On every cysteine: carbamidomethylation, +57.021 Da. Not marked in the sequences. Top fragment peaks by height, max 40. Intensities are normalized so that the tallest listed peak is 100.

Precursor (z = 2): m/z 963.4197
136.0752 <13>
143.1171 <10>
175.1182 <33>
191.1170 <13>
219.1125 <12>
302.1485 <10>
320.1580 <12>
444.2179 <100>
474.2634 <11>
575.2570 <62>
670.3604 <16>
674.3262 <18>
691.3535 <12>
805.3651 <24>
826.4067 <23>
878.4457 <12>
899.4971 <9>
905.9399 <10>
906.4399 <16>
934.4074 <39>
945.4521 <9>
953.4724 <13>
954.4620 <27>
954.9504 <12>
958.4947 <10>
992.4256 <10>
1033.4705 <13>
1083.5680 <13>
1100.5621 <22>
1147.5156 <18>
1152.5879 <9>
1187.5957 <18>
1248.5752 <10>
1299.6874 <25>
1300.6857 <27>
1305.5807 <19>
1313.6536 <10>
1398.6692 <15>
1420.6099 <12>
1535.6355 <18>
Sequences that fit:
* AFTADDGTNVEMVMPGDR	secure, 99%
Theoretical neutral mass: 1924.8295 Da; Mass error: -2.4 ppm; Cleavage: one end was not made by the enzyme
Assignments: y4 444.2179; y5 575.2570; y8 934.4074; y1 175.1182; y7 805.3651; y12 1305.5807; y6 674.3262; y14 1535.6355; y10 1147.5156; a2 191.1170; y9 1033.4705; y13 1420.6099; b2 219.1125; b3 320.1580; b10 992.4256; b3-H2O 302.1485

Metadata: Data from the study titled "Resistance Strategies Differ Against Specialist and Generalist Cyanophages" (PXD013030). Sample details: organism: Synechococcus; treatment: cyanophage infection. Digestion: trypsin. The spectra come from Q Exactive, and fragmentation was by HCD.